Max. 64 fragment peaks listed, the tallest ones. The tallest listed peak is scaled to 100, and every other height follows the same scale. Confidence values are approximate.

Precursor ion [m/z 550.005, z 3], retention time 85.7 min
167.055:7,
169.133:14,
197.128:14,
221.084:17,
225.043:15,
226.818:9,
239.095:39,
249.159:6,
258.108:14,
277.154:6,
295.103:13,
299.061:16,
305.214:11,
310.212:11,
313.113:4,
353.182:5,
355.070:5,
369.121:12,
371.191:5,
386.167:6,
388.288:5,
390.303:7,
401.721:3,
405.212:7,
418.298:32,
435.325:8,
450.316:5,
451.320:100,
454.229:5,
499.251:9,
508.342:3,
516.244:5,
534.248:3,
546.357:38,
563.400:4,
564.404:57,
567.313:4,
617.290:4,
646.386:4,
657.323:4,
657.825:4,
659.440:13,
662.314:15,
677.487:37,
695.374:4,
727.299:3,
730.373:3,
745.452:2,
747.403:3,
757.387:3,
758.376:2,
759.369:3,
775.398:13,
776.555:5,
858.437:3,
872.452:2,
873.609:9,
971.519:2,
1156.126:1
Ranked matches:
1. GAEQIYIPVLIK[TMTpro] (prob. 99%)
Modified residues: a TMTpro tag on K12; Molecular formula: C72[13C]7H131N15[15N]2O20; Calculated mass: 1646.9932 Da; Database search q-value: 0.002; Precursor neutral mass: 1646.993 Da; Stretches of unproven order: G1-E3
Fragment annotation:
167.055:7 <?>,
169.133:14 <int. PV-CO>,
197.128:14 <int. PV>,
221.084:17 <?>,
225.043:15 <?>,
226.818:9 <?>,
239.095:39 <?>,
249.159:6 <int. IY-CO>,
258.108:14 <b3>,
277.154:6 <int. IY>,
295.103:13 <?>,
299.061:16 <?>,
305.214:11 <intact tag>,
310.212:11 <int. IPV>,
313.113:4 <?>,
353.182:5 <int. EQI-H2O>,
355.070:5 <?>,
369.121:12 <?>,
371.191:5 <int. EQI>,
386.167:6 <b4>,
388.288:5 <?>,
390.303:7 <?>,
401.721:3 <?>,
405.212:7 <int. QIY>,
418.298:32 <?>,
435.325:8 <?>,
450.316:5 <?>,
451.320:100 <y1>,
454.229:5 <?>,
499.251:9 <b5>,
508.342:3 <?>,
516.244:5 <?>,
534.248:3 <?>,
546.357:38 <?>,
563.400:4 <?>,
564.404:57 <y2>,
567.313:4 <?>,
617.290:4 <?>,
646.386:4 <?>,
657.323:4 <?>,
657.825:4 <?>,
659.440:13 <?>,
662.314:15 <b6>,
677.487:37 <y3>,
695.374:4 <?>,
727.299:3 <?>,
730.373:3 <?>,
745.452:2 <?>,
747.403:3 <a7>,
757.387:3 <b7-H2O>,
758.376:2 <b7-NH3>,
759.369:3 <?>,
775.398:13 <b7>,
776.555:5 <y4>,
858.437:3 <?>,
872.452:2 <b8>,
873.609:9 <y5>,
971.519:2 <b9>,
1156.126:1 <?>

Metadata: Cleaved with trypsin. Tandem mass spectra were obtained on Orbitrap Fusion Lumos.